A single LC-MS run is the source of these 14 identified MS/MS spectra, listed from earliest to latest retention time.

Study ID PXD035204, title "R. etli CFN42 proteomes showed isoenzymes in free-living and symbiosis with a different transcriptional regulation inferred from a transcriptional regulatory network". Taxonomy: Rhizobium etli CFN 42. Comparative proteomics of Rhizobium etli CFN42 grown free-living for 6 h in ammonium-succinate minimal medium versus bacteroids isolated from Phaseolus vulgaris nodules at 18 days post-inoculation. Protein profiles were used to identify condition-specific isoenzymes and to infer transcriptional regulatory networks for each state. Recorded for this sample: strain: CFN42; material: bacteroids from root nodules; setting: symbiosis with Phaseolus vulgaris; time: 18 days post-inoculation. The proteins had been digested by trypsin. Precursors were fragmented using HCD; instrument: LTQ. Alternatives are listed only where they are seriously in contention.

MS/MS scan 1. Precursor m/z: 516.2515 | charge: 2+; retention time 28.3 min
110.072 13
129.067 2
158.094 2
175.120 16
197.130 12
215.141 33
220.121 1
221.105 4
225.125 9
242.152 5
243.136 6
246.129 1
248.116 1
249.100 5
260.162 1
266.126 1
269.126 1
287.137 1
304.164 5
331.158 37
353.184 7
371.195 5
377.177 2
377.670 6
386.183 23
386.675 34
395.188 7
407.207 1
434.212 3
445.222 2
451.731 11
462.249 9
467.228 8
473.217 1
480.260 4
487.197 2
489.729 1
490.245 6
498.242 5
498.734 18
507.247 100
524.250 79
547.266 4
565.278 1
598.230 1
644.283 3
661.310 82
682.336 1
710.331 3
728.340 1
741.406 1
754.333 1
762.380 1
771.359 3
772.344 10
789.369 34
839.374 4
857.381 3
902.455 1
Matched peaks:
  110.072 imm. H
  158.094 y1-NH3
  175.120 y1
  215.141 a2
  225.125 b2-H2O
  242.152 internal LQ
  243.136 b2
  266.126 internal QH
  287.137 y2-NH3
  304.164 y2
  331.158 y5²⁺
  353.184 b3-H2O
  371.195 b3
  386.183 y6-H2O²⁺
  386.675 y6-NH3²⁺
  395.188 y6²⁺
  451.731 y7²⁺
  467.228 y3
  487.197 internal HGYE
  490.245 b4-H2O
  507.247 precursor-H2O²⁺
  524.250 y4
  547.266 b5-H2O
  565.278 b5
  644.283 y5-NH3
  661.310 y5
  710.331 b6-H2O
  728.340 b6
  771.359 y6-H2O
  772.344 y6-NH3
  789.369 y6
  839.374 b7-H2O
  857.381 b7
  902.455 y7
Candidate: ELQHGYER
Probability: 0.99
Order not shown by the fragments: none

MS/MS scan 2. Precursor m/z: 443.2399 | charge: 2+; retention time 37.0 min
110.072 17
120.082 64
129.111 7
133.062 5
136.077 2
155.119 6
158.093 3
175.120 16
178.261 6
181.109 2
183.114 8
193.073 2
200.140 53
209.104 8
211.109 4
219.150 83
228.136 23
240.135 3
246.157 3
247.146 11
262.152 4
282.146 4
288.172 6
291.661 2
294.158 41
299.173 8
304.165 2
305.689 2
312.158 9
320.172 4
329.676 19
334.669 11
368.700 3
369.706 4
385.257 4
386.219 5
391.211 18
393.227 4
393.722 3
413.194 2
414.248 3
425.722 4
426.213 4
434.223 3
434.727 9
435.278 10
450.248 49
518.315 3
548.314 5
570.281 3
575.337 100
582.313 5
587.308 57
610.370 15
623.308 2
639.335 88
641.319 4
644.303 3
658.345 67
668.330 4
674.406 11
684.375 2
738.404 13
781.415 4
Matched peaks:
  110.072 imm. H
  120.082 imm. F
  158.093 y1-NH3
  175.120 y1
  181.109 internal AH-CO
  200.140 a2
  209.104 internal AH
  211.109 b2-NH3
  228.136 b2
  246.157 y2
  282.146 b3-NH3
  294.158 y5²⁺
  299.173 b3
  329.676 y6²⁺
  386.219 y7²⁺
  393.227 y3
  413.194 internal AHGF
  434.727 precursor-NH3²⁺
  450.248 y4
  570.281 y5-NH3
  587.308 y5
  641.319 y6-NH3
  658.345 y6
Candidate: NLAHGFAR
Probability: 0.99
Order not shown by the fragments: none

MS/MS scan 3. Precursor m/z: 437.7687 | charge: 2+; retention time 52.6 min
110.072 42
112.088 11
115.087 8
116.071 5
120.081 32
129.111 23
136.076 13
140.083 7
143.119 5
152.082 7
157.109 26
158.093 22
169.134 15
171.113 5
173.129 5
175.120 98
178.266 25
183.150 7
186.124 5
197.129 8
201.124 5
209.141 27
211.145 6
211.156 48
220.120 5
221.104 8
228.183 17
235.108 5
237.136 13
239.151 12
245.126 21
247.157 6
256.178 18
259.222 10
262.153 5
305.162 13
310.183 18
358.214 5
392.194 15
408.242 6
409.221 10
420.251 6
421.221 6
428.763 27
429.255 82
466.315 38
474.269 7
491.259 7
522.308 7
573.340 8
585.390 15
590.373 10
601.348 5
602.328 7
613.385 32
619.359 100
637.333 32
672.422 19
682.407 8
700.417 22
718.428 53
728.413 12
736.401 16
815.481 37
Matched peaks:
  112.088 imm. R-NH3
  120.081 imm. F
  157.109 y1-H2O
  158.093 y1-NH3
  169.134 internal VP-CO
  175.120 y1
  183.150 internal PI-CO
  197.129 internal VP
  211.145 internal PI
  228.183 a2
  235.108 internal FS
  239.151 b2-NH3
  245.126 y2-NH3
  256.178 b2
  262.153 y2
  310.183 y5²⁺
  358.214 internal PIF
  392.194 y3-NH3
  409.221 y3
  428.763 precursor-H2O²⁺
  429.255 precursor-NH3²⁺
  466.315 b4
  522.308 y4
  585.390 a5
  601.348 y5-H2O
  602.328 y5-NH3
  613.385 b5
  619.359 y5
  672.422 a6
  682.407 b6-H2O
  700.417 b6
  718.428 y6
Candidate: RVPIFSR
Probability: 0.99
Order not shown by the fragments: none

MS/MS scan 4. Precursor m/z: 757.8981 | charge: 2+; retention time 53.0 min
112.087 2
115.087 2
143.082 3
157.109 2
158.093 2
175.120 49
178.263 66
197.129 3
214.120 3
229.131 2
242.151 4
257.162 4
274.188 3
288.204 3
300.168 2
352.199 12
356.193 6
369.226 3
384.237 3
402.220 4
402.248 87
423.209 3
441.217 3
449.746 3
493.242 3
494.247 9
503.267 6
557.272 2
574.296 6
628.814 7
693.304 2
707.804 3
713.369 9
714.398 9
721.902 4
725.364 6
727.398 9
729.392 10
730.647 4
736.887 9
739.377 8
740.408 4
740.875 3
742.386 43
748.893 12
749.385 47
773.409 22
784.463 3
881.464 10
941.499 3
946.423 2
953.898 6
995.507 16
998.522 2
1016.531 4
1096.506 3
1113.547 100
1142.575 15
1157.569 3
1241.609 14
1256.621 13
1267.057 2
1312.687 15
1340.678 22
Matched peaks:
  112.087 imm. R-NH3
  115.087 a2
  143.082 b2
  157.109 y1-H2O
  158.093 y1-NH3
  175.120 y1
  214.120 internal VN
  242.151 b3
  257.162 y2-NH3
  274.188 y2
  356.193 b4
  384.237 y3-H2O
  402.248 y3
  449.746 y8²⁺
  503.267 b5
  574.296 y5
  628.814 y11-NH3²⁺
  713.369 y13-H2O²⁺
  725.364 y7-NH3
  742.386 y7
  748.893 precursor-H2O²⁺
  749.385 precursor-NH3²⁺
  773.409 b7
  881.464 y8-NH3
  941.499 b9
  995.507 y9-NH3
  998.522 b10
  1113.547 b11
  1142.575 y10-NH3
  1241.609 b12
  1256.621 y11-NH3
  1312.687 a13
  1340.678 b13
Candidate: AAVNFNRPAGDQVR
Probability: 0.99
Order not shown by the fragments: P8-A9

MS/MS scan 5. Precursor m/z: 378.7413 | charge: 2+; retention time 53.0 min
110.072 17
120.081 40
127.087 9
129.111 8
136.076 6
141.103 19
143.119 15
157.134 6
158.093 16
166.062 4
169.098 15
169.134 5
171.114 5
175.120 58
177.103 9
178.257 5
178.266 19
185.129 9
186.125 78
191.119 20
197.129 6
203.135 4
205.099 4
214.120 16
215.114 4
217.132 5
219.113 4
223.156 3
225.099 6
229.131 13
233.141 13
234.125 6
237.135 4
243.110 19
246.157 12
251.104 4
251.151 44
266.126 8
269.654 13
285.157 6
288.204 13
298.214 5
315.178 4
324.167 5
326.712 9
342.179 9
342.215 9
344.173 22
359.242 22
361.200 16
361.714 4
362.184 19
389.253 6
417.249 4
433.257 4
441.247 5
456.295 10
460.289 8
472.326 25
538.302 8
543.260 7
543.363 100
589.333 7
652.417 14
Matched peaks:
  158.093 y1-NH3
  175.120 y1
  186.125 a2
  214.120 b2
  229.131 y2-NH3
  246.157 y2
  285.157 b3
  298.214 internal AII
  342.215 y3-NH3
  359.242 y3
  472.326 y4
  543.363 y5
Candidate: NVAIIAR
Probability: 0.98
Order not shown by the fragments: N1-V2

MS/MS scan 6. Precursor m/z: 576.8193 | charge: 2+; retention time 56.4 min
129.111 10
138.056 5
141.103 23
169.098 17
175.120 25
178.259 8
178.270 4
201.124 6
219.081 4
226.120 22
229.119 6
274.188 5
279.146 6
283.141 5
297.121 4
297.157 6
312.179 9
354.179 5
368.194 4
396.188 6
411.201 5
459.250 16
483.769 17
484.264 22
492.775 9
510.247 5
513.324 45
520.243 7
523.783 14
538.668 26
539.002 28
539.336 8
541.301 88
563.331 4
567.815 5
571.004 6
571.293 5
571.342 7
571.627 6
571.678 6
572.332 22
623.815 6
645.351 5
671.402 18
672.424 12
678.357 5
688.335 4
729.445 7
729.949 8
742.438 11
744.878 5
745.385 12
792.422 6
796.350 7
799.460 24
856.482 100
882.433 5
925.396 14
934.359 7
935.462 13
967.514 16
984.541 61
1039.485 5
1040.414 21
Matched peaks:
  141.103 a2
  169.098 b2
  175.120 y1
  226.120 internal PQ
  279.146 b3-H2O
  283.141 internal PQG
  297.157 b3
  312.179 y2
  354.179 b4
  411.201 b5
  459.250 y3
  484.264 y9-NH3²⁺
  492.775 y9²⁺
  541.301 y10²⁺
  567.815 precursor-H2O²⁺
  572.332 y4
  671.402 y5
  742.438 y6
  799.460 y7
  856.482 y8
  967.514 y9-NH3
  984.541 y9
Candidate: APQGGAVLFHR
Probability: 0.99
Order not shown by the fragments: none

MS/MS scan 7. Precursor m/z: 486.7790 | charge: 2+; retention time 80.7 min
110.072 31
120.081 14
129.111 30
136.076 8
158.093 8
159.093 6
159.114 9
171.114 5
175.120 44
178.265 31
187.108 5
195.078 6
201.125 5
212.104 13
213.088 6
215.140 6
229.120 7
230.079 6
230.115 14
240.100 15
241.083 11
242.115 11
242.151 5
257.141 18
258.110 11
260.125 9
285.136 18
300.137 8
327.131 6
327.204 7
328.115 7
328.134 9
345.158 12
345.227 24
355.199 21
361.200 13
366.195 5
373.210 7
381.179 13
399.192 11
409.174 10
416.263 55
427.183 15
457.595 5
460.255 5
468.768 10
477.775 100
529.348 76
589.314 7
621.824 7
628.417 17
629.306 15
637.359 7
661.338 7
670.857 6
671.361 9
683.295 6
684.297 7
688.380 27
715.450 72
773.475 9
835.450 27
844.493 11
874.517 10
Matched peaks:
  158.093 y1-NH3
  159.114 internal SV-CO
  171.114 internal GL
  175.120 y1
  187.108 internal SV
  230.115 a2
  240.100 b2-H2O
  241.083 b2-NH3
  242.151 internal LAG
  258.110 b2
  327.131 b3-H2O
  328.115 b3-NH3
  345.227 y3
  416.263 y4
  427.183 b4-NH3
  477.775 precursor-H2O²⁺
  529.348 y5
  628.417 y6
  715.450 y7
  844.493 y8
Candidate: QESVLAGLR
Probability: 0.99
Order not shown by the fragments: G7-L8

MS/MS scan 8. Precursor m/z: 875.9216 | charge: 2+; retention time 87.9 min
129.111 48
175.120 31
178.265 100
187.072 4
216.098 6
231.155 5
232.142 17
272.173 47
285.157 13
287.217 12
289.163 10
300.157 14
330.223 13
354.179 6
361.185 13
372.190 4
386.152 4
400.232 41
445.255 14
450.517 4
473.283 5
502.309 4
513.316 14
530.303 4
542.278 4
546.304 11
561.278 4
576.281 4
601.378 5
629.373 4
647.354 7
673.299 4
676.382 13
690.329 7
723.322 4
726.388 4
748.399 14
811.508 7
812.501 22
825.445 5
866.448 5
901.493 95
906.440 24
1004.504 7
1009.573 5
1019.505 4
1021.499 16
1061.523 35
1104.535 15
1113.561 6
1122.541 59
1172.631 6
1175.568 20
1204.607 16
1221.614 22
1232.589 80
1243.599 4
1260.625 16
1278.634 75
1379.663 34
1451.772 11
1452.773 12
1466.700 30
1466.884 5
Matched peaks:
  175.120 y1
  216.098 internal QS
  272.173 y2
  285.157 b3
  354.179 b4-H2O
  372.190 b4
  386.152 internal C(cam)PQ
  400.232 y3
  513.316 y4
  576.281 b6
  673.299 b7-NH3
  676.382 y5
  690.329 b7
  901.493 y7
  1061.523 y8
  1175.568 y9
  1232.589 y10
  1379.663 y11
  1466.700 y12
Candidate: VGQSFGNC(cam)PQYIQPR
Probability: 0.99
Order not shown by the fragments: V1-Q3, P9-Q10

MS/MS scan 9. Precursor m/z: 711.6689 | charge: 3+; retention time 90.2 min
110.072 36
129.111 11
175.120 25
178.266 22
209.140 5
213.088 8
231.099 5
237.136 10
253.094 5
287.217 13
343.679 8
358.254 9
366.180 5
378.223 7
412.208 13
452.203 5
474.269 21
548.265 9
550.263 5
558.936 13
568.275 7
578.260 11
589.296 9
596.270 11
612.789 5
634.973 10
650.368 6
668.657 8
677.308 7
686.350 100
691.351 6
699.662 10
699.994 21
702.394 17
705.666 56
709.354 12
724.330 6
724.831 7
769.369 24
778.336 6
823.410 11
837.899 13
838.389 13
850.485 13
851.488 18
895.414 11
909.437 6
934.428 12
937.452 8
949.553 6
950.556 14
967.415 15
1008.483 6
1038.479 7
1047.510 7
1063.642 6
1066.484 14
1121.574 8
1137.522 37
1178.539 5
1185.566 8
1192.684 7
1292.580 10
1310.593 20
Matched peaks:
  110.072 imm. H
  175.120 y1
  213.088 b2-H2O
  231.099 b2
  253.094 internal DH
  343.679 y6²⁺
  366.180 internal LDH
  412.208 y7²⁺
  474.269 y4
  548.265 y10²⁺
  568.275 a5
  578.260 b5-H2O
  589.296 y5
  596.270 b5
  612.789 y11²⁺
  634.973 y17³⁺
  668.657 y18³⁺
  677.308 y12²⁺
  686.350 y6
  691.351 b6-H2O
  705.666 precursor-H2O³⁺
  709.354 b6
  724.330 b13²⁺
  724.831 b13²⁺ M+1
  769.369 y14²⁺
  823.410 y7
  837.899 y15²⁺
  895.414 y16²⁺
  909.437 b8
  937.452 y8
  1008.483 y9
  1038.479 b9
  1178.539 b11-H2O
  1292.580 b12-H2O
  1310.593 b12
Candidate: ETLDHLAEESANHPDLADR
Probability: 0.99
Order not shown by the fragments: L16-D18

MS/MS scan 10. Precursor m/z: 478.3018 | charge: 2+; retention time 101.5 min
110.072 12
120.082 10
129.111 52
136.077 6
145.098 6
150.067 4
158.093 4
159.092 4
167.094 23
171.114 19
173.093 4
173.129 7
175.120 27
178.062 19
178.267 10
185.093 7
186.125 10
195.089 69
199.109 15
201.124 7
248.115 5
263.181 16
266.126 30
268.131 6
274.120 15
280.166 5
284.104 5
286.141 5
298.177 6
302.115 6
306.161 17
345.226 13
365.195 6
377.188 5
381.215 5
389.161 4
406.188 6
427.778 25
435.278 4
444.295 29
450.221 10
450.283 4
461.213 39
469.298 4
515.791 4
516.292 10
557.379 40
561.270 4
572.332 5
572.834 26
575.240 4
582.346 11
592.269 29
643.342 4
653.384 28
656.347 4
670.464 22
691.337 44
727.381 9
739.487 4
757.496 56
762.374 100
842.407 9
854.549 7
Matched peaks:
  158.093 y1-NH3
  171.114 a2
  175.120 y1
  199.109 b2
  268.131 b3-H2O
  280.166 internal PSL-H2O
  286.141 b3
  298.177 internal PSL
  345.226 y3
  381.215 b4-H2O
  427.778 y8²⁺
  444.295 y4
  469.298 precursor-H2O²⁺
  557.379 y5
  670.464 y6
  739.487 y7-H2O
  757.496 y7
  854.549 y8
Candidate: TPSLLVAVR
Probability: 0.99
Order not shown by the fragments: A7-V8

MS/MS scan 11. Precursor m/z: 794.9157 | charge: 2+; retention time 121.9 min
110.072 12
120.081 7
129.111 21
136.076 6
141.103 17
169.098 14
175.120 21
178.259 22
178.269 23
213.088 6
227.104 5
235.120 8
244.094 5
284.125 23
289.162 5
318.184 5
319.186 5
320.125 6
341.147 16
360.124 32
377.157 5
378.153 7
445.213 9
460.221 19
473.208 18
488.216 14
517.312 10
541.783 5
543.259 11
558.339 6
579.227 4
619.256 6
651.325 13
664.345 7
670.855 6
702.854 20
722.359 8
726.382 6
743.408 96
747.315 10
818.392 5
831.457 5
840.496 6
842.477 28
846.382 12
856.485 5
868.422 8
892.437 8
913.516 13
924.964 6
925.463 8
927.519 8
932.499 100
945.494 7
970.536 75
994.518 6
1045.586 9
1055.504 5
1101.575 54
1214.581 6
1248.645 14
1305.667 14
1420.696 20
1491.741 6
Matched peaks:
  136.076 imm. Y
  175.120 y1
  651.325 y5
  670.855 y12-CH4SO²⁺
  702.854 y12²⁺
  722.359 y6
  932.499 y8
  1045.586 y9
Candidate: LAPDM(ox)LPLAGQYQR
Probability: 0.90
Order not shown by the fragments: L1-A2, P3-M5, P7-L8, G10-Q13

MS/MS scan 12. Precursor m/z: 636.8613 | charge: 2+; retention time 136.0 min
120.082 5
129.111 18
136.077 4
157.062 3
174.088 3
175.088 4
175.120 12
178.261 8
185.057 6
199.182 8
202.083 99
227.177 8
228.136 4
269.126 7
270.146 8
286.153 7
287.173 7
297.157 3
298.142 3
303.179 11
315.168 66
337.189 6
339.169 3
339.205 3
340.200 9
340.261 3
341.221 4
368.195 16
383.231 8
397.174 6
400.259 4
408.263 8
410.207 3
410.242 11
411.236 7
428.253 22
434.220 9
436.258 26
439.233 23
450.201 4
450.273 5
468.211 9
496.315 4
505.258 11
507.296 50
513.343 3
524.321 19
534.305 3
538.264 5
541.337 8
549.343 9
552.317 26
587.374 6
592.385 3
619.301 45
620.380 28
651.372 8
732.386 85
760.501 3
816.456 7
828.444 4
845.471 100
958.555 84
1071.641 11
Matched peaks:
  174.088 a2
  175.120 y1
  185.057 b2-NH3
  199.182 internal IL-CO
  202.083 b2
  227.177 internal IL
  228.136 internal NI
  286.153 y3-NH3
  287.173 a3
  297.157 b3-H2O
  298.142 b3-NH3
  303.179 y3
  315.168 b3
  340.261 internal ILL
  341.221 internal NIL
  400.259 a4
  410.242 b4-H2O
  428.253 b4
  434.220 y4
  505.258 y5
  513.343 a5
  541.337 b5
  619.301 y6
  732.386 y7
  828.444 y8-NH3
  845.471 y8
  958.555 y9
  1071.641 y10
Candidate: SNILLLNAMGAR
Probability: 0.99
Order not shown by the fragments: S1-N2, G10-A11

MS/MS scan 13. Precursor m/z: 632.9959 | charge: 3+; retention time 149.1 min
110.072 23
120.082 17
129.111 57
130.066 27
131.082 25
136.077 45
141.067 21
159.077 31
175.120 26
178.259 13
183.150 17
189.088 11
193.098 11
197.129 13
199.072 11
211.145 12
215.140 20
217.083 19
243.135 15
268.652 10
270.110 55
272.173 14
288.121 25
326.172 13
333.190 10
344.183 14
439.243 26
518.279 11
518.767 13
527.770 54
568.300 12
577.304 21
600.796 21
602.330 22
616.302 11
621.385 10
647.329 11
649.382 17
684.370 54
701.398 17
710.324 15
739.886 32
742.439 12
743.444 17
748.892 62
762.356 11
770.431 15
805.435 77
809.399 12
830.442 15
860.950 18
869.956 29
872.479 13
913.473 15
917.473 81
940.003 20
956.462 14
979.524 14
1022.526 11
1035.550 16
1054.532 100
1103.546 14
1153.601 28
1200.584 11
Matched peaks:
  110.072 imm. H
  131.082 a2
  141.067 b2-H2O
  159.077 b2
  175.120 y1
  189.088 internal SE-CO
  197.129 internal TL-H2O
  199.072 internal SE-H2O
  215.140 internal TL
  217.083 internal SE
  243.135 internal EL
  270.110 b3-H2O
  288.121 b3
  326.172 internal LET-H2O
  344.183 internal LET
  518.767 y9-H2O²⁺
  527.770 y9²⁺
  568.300 y10-H2O²⁺
  577.304 y10²⁺
  602.330 y5
  684.370 y12²⁺
  701.398 y6
  739.886 y13-H2O²⁺
  748.892 y13²⁺
  805.435 y14²⁺
  830.442 y7
  860.950 y15-H2O²⁺
  869.956 y15²⁺
  913.473 y16²⁺
  917.473 y8
  1054.532 y9
  1153.601 y10
Candidate: ASELETLVHSEVNALER
Probability: 0.99
Order not shown by the fragments: T6-L7, N13-E16

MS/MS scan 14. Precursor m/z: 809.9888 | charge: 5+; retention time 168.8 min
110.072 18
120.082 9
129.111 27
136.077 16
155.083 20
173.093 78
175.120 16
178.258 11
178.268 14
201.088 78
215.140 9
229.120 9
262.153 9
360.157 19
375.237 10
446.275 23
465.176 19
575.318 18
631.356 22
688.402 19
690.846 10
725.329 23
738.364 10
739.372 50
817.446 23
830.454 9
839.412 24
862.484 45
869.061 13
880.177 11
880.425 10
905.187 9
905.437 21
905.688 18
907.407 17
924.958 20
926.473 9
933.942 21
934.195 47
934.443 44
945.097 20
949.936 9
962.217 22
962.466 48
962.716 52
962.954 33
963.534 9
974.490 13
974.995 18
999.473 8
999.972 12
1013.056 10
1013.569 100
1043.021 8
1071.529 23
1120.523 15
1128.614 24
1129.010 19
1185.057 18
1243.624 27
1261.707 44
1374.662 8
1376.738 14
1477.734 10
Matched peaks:
  110.072 imm. H
  120.082 imm. F
  136.077 imm. Y
  173.093 a2
  175.120 y1
  201.088 b2
  229.120 internal ID
  262.153 y2
  375.237 y3
  446.275 y4
  465.176 internal PHDD
  575.318 y5
  688.402 y6
  690.846 y12²⁺
  739.372 y13²⁺
  817.446 y7
  924.958 y16²⁺
  974.490 y17²⁺
  974.995 y17²⁺ M+1
  1013.569 y9
  1043.021 y18²⁺
  1071.529 y19²⁺
  1243.624 y11
  1374.662 y24-NH3²⁺
  1477.734 y13
Candidate: AEIDTYTSREDFYEALGHVLEEPHDDPVELEALSR
Probability: 0.90
Order not shown by the fragments: A1-E2, I3-L16, L20-E22, P27-V28